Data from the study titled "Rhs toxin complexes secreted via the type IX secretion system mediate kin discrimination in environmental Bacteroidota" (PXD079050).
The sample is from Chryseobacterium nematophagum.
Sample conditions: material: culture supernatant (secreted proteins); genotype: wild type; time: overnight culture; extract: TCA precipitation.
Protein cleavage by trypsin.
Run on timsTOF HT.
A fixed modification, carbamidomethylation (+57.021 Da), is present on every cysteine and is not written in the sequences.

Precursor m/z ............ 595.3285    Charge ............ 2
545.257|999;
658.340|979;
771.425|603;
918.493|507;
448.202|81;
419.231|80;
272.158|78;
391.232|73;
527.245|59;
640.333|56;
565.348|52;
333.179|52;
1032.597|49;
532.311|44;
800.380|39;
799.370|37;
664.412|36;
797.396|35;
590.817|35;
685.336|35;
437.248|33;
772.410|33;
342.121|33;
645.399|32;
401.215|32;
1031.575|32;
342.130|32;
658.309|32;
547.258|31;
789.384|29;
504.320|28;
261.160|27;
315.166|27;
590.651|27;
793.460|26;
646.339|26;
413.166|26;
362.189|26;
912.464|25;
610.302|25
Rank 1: SALITGADSGIGK
Estimated probability: 55%
Fragment annotation:
y10 918.493
b3 272.158
y11 1031.575
y7-H2O^2+ 315.166